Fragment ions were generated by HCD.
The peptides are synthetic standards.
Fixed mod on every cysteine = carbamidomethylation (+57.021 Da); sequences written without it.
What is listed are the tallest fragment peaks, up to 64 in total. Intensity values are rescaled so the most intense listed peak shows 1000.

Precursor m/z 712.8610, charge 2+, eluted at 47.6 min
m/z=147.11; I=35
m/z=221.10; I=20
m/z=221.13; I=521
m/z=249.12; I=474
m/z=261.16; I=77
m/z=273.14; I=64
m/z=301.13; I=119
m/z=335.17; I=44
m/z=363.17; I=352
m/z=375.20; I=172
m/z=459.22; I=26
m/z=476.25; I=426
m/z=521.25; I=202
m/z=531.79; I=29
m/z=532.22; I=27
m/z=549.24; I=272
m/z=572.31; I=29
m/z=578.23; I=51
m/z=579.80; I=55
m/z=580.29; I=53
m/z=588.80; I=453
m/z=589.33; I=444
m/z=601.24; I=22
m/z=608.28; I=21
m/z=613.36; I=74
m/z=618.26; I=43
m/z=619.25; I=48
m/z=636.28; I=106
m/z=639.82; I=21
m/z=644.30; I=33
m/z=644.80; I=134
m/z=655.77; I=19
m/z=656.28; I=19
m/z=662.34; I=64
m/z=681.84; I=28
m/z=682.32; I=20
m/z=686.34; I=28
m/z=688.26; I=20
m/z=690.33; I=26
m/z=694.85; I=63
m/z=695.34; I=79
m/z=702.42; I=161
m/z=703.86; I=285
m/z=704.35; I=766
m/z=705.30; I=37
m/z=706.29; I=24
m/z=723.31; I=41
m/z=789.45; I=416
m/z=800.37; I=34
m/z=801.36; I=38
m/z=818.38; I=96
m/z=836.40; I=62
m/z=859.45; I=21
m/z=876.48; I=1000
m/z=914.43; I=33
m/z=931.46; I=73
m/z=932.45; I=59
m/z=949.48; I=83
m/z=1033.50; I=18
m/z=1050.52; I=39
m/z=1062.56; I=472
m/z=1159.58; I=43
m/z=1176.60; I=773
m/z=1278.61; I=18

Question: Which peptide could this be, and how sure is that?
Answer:
1) TFNWSSILTNNK	99%

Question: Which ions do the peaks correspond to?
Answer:
y1	147.11
a2	221.13
b2	249.12
y2	261.16
internal-NW-CO	273.14
internal-NW	301.13
a3	335.17
b3	363.17
y3	375.20
y4-NH3	459.22
y4	476.25
a4	521.25
y9++	531.79
b4-NH3	532.22
b4	549.24
y5-NH3	572.31
y10-H2O++	579.80
y10-NH3++	580.29
y10++	588.80
y5	589.33
a5	608.28
b5-H2O	618.26
b5-NH3	619.25
b5	636.28
y11++	662.34
y6	702.42
prec-H2O++	703.86
prec-NH3++	704.35
b6-H2O	705.30
b6-NH3	706.29
b6	723.31
y7	789.45
b7-H2O	818.38
b7	836.40
y8-NH3	859.45
y8	876.48
b8-H2O	931.46
b8-NH3	932.45
b8	949.48
b9-NH3	1033.50
b9	1050.52
y9	1062.56
y10-NH3	1159.58
y10	1176.60
b11	1278.61

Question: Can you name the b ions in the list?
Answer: b2, b3, b4, b5, b6, b7, b8, b9 and b11.

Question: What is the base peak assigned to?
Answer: That peak, m/z 876.48, is y8: the last 8 residues (SSILTNNK), charge 1+.

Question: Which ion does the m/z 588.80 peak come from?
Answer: That's y10++ at m/z 588.80, in other words the last 10 residues (NWSSILTNNK), charge 2+.

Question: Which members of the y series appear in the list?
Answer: y1, y2, y3, y4, y5, y6, y7, y8, y9, y10 and y11.